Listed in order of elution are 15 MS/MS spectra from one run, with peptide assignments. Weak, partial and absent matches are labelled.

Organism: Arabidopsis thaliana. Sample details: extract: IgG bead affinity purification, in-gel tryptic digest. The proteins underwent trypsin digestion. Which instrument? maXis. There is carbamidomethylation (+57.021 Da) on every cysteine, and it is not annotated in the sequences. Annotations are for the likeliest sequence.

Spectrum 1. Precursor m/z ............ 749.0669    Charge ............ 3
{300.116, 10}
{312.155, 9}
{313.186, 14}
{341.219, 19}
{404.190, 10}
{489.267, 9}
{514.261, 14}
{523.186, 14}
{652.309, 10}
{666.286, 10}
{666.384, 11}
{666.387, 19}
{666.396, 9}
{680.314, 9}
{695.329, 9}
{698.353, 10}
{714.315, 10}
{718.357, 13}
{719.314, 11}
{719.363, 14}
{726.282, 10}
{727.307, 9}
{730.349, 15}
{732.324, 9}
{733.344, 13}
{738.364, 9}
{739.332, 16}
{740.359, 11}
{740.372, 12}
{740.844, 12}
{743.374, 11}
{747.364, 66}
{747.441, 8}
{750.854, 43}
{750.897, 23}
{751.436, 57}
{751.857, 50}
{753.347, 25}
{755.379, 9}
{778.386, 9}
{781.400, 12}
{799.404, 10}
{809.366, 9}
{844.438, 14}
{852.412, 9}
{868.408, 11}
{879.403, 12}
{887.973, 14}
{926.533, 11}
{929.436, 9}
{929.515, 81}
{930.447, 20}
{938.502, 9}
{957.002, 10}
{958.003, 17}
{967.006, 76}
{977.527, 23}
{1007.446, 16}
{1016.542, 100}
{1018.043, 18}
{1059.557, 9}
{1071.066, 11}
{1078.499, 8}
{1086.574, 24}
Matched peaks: {"1086.574": "y10", "887.973": "y17^2", "938.502": "y18^2", "967.006": "y19^2", "1016.542": "y20^2", "313.186": "b3", "958.003": "y19-H2O^2"}
Top hit: NVVGTSSSVTVKPEVPTTLSDK
Confidence in the match: low
Lower-ranked matches: none close

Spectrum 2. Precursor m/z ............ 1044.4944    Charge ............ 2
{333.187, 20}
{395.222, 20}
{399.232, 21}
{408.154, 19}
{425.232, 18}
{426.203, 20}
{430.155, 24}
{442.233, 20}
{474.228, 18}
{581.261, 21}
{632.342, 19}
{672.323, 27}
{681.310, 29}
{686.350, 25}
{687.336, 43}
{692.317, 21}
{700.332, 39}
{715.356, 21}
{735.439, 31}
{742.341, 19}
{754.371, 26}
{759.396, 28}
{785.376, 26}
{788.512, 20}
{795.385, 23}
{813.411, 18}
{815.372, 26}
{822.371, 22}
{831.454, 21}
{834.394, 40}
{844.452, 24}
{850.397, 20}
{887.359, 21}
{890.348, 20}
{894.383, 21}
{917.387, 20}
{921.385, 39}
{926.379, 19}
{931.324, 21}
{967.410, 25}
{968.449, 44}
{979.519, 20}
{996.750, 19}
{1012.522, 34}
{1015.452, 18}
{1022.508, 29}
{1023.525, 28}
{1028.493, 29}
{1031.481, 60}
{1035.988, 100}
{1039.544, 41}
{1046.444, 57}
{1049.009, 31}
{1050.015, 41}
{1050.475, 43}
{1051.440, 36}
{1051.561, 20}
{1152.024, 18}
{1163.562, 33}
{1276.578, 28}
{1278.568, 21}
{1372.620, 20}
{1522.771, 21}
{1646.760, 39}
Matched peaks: {"333.187": "y3", "692.317": "y6", "921.385": "y8", "1276.578": "y11", "1646.760": "y14", "442.233": "b4", "1039.544": "b9", "1372.620": "y12-NH3", "815.372": "y14-NH3^2", "850.397": "y15-H2O^2", "681.310": "b6-H2O", "795.385": "b7-NH3", "1022.508": "b9-NH3", "1035.988": "p-NH3^2"}
Top hit: QEIAEQLNLQDNETEASR
Confidence in the match: high
Lower-ranked matches: none close
Backbone bonds with an ion: 6 of 17 | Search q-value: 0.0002

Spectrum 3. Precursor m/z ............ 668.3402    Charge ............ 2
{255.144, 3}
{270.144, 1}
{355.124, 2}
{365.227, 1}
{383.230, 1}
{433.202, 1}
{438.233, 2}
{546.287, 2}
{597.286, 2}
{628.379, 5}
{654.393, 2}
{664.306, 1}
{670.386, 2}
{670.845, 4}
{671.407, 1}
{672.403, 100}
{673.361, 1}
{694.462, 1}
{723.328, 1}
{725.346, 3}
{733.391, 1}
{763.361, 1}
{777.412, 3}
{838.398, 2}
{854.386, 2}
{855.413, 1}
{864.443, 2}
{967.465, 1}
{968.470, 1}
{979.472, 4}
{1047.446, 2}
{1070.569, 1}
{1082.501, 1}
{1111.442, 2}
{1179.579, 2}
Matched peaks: {"438.233": "y4", "777.412": "y7", "864.443": "y8", "979.472": "y9", "1179.579": "y11"}
Top hit: GVSLDSPELYGAK
Confidence in the match: high
Lower-ranked matches: none close
Backbone bonds with an ion: 5 of 12 | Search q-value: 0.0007

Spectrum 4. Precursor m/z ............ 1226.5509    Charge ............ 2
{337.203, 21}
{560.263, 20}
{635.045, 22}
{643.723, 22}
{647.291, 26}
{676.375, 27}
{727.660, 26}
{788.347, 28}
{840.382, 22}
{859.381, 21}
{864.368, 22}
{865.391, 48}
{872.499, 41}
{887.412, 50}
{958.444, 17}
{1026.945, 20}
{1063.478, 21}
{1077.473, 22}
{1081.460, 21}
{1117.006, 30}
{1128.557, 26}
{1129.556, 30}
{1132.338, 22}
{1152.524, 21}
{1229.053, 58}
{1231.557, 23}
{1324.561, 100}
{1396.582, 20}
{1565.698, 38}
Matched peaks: {"865.391": "y9", "1081.460": "y11", "1152.524": "y12", "1324.561": "y14", "1565.698": "y17", "788.347": "b9", "887.412": "b10", "958.444": "b11", "1128.557": "b13", "1129.556": "b13 isotope"}
Top hit: SAEESAAAAVAVAGDASESAASESGEK
Confidence in the match: high
Lower-ranked matches: none close
Backbone bonds with an ion: 7 of 26 | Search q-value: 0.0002

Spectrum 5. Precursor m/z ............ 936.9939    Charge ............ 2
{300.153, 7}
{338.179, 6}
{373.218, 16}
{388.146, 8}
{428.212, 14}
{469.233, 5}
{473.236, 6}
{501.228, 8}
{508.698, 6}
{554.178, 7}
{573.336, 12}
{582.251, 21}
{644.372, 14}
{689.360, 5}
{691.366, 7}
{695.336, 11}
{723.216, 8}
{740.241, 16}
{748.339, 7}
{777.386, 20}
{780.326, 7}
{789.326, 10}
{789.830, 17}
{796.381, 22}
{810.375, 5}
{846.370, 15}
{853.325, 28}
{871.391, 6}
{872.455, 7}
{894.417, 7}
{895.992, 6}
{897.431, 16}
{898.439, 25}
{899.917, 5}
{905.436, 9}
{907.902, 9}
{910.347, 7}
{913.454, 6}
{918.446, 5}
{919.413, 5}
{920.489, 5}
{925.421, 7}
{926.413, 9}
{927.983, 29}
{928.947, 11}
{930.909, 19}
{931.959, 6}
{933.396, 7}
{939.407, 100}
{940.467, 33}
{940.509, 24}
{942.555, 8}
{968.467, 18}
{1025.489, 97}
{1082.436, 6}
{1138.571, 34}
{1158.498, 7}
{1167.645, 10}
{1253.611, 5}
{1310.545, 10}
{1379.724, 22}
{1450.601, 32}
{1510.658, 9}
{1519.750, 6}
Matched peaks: {"373.218": "y3", "573.336": "y5", "644.372": "y6", "871.391": "b8-H2O", "927.983": "p-H2O^2"}
Top hit: QLLNSGM(+15.99)EQLVATVTPR
Confidence in the match: low
Lower-ranked matches: none close

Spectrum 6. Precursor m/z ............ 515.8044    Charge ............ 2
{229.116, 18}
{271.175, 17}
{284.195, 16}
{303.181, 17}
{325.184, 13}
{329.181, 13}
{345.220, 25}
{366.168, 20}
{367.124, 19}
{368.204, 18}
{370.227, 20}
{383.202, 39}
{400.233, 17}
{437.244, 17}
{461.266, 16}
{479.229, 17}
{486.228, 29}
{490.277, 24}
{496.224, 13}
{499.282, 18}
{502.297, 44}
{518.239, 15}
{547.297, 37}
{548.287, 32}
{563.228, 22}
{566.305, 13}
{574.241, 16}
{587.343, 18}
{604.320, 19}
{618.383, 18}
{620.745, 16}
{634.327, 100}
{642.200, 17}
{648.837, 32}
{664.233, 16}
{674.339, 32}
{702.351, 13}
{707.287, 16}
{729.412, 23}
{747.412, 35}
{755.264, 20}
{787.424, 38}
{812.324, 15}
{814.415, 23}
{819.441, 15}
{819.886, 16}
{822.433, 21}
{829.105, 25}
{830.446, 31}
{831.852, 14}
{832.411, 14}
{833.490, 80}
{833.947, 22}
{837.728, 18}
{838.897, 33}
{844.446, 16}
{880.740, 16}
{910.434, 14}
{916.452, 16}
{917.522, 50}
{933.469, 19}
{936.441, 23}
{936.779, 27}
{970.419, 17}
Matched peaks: {"303.181": "y2", "400.233": "y3", "547.297": "y4", "634.327": "y5", "747.412": "y6", "917.522": "y8", "284.195": "b3", "383.202": "y3-NH3", "729.412": "y6-H2O"}
Top hit: IGLLSFPQR
Confidence in the match: very high
Lower-ranked matches: none close
Backbone bonds with an ion: 6 of 8 | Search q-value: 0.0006

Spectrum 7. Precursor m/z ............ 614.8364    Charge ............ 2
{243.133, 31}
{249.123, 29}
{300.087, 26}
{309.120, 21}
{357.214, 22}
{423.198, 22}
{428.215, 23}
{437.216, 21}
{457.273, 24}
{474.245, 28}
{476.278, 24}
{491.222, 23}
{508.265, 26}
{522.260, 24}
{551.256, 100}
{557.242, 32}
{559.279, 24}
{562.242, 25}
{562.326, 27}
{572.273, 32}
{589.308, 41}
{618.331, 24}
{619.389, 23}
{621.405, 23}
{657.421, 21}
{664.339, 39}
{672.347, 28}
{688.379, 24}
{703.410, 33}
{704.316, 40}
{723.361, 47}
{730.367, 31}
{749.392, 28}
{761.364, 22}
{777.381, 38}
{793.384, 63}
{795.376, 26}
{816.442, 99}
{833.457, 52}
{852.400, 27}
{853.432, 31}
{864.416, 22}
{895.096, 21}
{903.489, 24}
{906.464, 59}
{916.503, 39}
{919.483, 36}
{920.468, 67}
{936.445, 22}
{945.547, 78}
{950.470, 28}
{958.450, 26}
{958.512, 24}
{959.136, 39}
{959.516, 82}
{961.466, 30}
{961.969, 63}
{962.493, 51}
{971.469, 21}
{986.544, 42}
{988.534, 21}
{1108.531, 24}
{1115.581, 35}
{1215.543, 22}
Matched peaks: {"589.308": "y4", "688.379": "y5", "816.442": "y6", "986.544": "y8", "1115.581": "y9", "243.133": "b2", "572.273": "y4-NH3"}
Top hit: LEAVQVWLDR
Confidence in the match: high
Lower-ranked matches: none close
Backbone bonds with an ion: 5 of 9 | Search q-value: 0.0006

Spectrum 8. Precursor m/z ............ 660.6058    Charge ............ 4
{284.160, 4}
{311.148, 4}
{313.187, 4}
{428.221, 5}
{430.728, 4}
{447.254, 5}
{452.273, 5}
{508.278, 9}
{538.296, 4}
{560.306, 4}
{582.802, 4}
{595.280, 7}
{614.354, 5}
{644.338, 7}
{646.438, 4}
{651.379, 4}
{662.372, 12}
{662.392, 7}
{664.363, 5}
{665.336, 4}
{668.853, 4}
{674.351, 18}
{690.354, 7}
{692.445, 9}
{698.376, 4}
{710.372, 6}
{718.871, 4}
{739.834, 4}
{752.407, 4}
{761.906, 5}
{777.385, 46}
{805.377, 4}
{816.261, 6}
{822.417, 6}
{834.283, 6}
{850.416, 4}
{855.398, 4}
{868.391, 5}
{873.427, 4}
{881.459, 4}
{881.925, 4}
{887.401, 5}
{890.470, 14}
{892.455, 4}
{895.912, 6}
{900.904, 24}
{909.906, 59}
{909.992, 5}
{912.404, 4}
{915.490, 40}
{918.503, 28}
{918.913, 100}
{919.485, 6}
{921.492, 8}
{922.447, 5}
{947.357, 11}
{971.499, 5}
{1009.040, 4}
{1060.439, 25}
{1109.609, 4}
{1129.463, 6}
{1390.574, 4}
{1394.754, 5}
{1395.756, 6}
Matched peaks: {"674.351": "y6", "922.447": "b9-NH3"}
Top hit: SIVADQDLPIQQALVQVFPGAHHR
Confidence in the match: low
Lower-ranked matches: none close

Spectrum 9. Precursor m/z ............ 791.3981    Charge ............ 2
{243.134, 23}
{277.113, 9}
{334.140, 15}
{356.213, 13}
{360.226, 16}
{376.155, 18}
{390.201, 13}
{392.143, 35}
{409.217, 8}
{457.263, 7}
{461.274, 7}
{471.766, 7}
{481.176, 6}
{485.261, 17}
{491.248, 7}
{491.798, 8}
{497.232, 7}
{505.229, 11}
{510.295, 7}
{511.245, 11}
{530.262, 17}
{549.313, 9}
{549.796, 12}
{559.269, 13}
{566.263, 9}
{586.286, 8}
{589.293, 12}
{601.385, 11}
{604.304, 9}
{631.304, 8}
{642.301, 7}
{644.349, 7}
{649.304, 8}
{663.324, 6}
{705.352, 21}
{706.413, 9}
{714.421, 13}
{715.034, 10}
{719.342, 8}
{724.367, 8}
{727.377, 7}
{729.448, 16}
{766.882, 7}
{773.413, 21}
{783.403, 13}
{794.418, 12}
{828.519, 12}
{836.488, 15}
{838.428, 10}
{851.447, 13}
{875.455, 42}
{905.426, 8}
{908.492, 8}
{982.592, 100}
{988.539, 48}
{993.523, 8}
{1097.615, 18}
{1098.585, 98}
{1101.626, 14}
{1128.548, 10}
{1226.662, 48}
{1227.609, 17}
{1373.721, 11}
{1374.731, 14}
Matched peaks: {"505.229": "y4", "705.352": "y6", "875.455": "y8", "988.539": "y9", "1101.626": "y10", "334.140": "b3", "481.176": "b4", "530.262": "b5-CH4SO"}
Top hit: AFDM(+15.99)ILGISLSENR
Confidence in the match: high
Lower-ranked matches: none close
Backbone bonds with an ion: 6 of 13 | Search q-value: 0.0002

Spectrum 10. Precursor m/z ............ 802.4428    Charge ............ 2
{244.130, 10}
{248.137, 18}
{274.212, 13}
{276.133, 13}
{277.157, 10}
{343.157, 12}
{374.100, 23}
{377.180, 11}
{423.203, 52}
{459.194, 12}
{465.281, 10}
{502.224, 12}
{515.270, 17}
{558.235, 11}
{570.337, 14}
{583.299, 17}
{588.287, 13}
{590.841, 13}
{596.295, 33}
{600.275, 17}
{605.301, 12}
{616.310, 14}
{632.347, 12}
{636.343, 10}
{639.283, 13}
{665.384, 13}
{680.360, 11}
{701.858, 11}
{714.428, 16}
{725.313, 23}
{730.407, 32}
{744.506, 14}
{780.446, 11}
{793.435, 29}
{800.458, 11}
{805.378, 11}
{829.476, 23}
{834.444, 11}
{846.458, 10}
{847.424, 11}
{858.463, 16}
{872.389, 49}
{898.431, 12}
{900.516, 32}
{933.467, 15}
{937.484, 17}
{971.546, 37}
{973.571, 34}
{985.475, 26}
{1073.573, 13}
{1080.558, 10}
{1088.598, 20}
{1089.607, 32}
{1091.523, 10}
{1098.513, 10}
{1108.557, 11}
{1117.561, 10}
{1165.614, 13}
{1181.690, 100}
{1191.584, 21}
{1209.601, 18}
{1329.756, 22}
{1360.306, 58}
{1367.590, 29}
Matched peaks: {"730.407": "y7", "829.476": "y8", "900.516": "y9", "971.546": "y10", "1181.690": "y12", "276.133": "b2", "423.203": "b3", "616.310": "b5-NH3", "248.137": "a2", "793.435": "p-H2O^2"}
Top hit: QFFPLAAVVGQEGIK
Confidence in the match: high
Lower-ranked matches: none close
Backbone bonds with an ion: 6 of 14 | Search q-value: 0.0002

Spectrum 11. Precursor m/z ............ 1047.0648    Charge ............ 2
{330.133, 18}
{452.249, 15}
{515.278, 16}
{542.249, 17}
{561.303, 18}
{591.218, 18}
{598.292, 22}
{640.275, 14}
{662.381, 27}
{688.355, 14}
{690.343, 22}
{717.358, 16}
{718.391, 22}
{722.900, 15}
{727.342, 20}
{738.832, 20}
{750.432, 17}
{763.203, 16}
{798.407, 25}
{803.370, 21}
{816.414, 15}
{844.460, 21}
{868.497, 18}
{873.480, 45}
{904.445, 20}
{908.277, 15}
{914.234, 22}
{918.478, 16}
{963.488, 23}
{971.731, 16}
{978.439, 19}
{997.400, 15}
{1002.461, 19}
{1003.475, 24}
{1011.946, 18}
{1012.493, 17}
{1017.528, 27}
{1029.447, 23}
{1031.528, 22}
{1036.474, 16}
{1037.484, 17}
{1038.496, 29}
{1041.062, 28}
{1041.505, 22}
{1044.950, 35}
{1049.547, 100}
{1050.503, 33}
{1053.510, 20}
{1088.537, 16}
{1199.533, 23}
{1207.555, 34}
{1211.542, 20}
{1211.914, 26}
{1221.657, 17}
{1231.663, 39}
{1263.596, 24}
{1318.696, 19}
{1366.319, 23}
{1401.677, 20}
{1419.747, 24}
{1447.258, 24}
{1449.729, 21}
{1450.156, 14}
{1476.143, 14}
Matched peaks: {"873.480": "y7", "1231.663": "y11", "1318.696": "y12", "1419.747": "y13", "561.303": "b5", "844.460": "b8-H2O"}
Top hit: FQSVVITSGTLSPIDLYPR
Confidence in the match: high
Lower-ranked matches: none close
Backbone bonds with an ion: 5 of 18 | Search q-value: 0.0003

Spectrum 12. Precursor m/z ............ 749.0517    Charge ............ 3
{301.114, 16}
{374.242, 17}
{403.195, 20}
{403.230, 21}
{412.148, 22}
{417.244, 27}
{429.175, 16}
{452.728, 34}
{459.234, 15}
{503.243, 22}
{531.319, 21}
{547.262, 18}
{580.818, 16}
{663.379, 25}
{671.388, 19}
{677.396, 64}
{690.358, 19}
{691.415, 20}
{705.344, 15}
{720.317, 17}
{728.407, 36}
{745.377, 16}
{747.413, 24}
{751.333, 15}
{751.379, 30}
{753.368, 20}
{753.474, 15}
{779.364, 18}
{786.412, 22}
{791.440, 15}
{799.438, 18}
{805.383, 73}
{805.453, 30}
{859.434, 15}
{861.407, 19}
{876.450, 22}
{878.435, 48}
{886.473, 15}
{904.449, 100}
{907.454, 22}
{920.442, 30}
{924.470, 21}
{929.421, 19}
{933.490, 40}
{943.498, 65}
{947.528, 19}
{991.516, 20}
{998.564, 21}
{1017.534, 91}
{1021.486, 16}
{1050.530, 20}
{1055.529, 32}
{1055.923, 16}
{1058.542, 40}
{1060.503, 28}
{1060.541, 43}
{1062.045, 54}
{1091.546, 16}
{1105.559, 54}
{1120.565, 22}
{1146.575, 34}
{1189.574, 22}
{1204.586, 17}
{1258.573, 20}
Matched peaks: {"671.388": "y6", "728.407": "y7", "799.438": "y8", "886.473": "y9", "943.498": "y10", "720.317": "b6", "1189.574": "b10"}
Top hit: ALQDYELLDQIGSAGPGLAWK
Confidence in the match: high
Lower-ranked matches: none close
Backbone bonds with an ion: 7 of 20 | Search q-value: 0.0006

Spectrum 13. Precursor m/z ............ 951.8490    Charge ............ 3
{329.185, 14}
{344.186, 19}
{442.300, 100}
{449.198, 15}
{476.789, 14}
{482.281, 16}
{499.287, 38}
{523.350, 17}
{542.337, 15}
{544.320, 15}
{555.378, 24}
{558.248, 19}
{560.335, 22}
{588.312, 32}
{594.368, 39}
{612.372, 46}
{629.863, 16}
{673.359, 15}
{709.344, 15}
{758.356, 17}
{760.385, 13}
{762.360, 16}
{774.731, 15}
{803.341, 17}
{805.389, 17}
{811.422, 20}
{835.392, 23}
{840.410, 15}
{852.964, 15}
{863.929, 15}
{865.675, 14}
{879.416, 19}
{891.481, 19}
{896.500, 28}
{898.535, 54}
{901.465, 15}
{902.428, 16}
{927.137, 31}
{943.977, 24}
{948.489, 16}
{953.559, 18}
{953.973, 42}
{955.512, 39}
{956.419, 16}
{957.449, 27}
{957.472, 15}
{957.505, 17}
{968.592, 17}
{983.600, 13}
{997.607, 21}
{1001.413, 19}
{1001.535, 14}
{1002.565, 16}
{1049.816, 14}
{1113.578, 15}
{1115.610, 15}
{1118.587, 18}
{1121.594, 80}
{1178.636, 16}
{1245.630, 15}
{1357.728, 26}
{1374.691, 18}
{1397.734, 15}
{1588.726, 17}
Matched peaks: {"442.300": "y4", "555.378": "y5", "968.592": "y9", "1115.610": "y10", "1357.728": "y12", "1121.594": "y21^2", "329.185": "b4", "499.287": "b6", "612.372": "b7", "1113.578": "b12", "1397.734": "b15", "955.512": "y18-NH3^2", "594.368": "b7-H2O"}
Top hit: GSLAGLLPFADANAVVLEM(+15.99)ANEVLPVVK
Confidence in the match: high
Lower-ranked matches: none close
Backbone bonds with an ion: 10 of 27 | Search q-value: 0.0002

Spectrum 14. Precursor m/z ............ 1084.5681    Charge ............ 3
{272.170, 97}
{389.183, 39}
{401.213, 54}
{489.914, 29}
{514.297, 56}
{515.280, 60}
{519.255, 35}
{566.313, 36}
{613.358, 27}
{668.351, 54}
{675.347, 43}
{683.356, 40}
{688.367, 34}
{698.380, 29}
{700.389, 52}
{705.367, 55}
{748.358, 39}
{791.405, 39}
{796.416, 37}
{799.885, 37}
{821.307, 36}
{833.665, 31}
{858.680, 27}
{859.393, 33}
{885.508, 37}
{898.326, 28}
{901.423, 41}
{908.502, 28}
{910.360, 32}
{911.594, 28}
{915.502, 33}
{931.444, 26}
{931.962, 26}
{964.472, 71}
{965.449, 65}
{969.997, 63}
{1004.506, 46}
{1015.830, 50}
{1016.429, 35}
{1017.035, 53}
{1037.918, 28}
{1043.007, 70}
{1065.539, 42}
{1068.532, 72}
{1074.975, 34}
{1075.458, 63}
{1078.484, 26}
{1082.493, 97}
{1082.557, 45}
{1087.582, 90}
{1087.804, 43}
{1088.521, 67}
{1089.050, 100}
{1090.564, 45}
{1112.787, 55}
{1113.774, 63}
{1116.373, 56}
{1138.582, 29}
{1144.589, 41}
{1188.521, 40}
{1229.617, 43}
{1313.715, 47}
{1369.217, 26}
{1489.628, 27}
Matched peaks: {"272.170": "y2", "401.213": "y3", "514.297": "y4", "613.358": "y5", "700.389": "y6", "1313.715": "y12", "859.393": "b7", "683.356": "y6-NH3", "698.380": "y13-NH3^2"}
Top hit: LQECSQIAVAELAGQLQVGSELVQSVLEPR
Confidence in the match: low
Lower-ranked matches: none close

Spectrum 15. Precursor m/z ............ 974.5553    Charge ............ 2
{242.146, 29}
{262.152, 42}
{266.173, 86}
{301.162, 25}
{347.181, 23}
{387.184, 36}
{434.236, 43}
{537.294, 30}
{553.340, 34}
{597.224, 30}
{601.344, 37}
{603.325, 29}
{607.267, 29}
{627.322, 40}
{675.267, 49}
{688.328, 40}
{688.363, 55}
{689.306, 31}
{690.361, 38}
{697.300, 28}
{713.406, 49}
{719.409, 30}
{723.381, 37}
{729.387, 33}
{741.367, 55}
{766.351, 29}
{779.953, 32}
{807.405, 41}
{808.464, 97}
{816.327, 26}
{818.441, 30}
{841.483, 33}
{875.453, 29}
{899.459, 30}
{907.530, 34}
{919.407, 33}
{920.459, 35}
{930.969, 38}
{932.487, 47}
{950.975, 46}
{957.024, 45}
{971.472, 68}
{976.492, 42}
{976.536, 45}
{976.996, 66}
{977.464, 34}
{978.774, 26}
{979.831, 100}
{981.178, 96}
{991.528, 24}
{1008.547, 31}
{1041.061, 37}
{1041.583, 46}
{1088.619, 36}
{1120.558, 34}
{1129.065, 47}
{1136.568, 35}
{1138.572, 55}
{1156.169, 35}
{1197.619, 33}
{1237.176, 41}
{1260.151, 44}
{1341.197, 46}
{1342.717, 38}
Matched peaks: {"713.406": "y7", "841.483": "y8", "1041.583": "y10", "537.294": "b5", "808.464": "b8", "907.530": "b9", "719.409": "b7-H2O", "976.536": "b10-H2O"}
Top hit: (-17.03)-QALLQSLAVSLQLGDPLAK
Confidence in the match: high
Lower-ranked matches: none close
Backbone bonds with an ion: 5 of 18 | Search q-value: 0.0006